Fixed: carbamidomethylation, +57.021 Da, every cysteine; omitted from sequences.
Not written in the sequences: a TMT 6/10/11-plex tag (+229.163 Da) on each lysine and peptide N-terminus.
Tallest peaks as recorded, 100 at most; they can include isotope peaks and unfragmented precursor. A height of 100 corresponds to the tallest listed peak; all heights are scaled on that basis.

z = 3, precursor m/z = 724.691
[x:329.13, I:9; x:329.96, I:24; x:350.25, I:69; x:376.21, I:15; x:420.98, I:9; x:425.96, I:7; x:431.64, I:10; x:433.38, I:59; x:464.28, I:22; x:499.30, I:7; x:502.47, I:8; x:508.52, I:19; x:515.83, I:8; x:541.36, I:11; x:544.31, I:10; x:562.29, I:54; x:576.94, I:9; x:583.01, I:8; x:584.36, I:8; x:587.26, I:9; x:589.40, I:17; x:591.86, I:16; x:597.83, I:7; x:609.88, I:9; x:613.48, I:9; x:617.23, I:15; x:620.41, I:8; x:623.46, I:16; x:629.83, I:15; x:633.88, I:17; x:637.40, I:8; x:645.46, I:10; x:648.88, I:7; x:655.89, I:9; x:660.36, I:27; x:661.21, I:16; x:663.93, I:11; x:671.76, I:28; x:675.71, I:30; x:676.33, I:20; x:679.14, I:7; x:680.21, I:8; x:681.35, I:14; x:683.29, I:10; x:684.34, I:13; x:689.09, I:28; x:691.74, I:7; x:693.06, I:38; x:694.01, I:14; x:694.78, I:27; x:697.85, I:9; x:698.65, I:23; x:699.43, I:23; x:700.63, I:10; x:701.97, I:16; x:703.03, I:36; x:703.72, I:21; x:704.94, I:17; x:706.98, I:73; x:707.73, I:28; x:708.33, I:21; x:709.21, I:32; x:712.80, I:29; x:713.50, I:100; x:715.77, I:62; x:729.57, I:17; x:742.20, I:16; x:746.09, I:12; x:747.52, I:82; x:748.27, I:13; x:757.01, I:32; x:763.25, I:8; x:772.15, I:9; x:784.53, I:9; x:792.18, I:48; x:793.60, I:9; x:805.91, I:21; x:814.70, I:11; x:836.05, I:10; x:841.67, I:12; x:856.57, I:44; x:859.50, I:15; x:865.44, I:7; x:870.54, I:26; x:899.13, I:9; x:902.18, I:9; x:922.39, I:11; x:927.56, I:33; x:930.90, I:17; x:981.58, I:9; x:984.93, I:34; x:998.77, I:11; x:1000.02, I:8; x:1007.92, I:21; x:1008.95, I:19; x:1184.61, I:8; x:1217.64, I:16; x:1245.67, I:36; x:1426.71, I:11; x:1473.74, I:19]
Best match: SNASASPPSGCPMHEGK
How sure: 0.99
Mods: only the fixed ones; Elemental formula: C84[13C]8H148N24[15N]2O30S2; Theoretical neutral mass: 2171.0505 Da; Intensity explained: 36%; Neutral mass: 2171.051 Da; Order not fixed by the main ion series: S1-A3, P7-C11, P12-M13
Interpreted peaks:
  433.38 y2
  562.29 y3
  699.43 y4
  350.25 y4²⁺
  927.56 y6
  464.28 y6²⁺
  713.50 y11²⁺
  757.01 y12²⁺
  792.18 y13²⁺
  836.05 y14²⁺
  502.47 b3
  589.40 b4
  660.36 b5
  747.52 b6
  1245.67 b11
  623.46 b11²⁺
  1473.74 b13
  805.91 b14²⁺
  870.54 b15²⁺
  899.13 b16²⁺
  544.31 y7²⁺ or y3-H2O

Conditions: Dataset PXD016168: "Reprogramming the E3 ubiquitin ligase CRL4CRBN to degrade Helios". The sample originates from Homo sapiens. Digestion was done with trypsin. The instrument in this experiment was Orbitrap Fusion Lumos; ions were fragmented by CID. Low-resolution MS/MS; allow 0.5 m/z on fragment masses.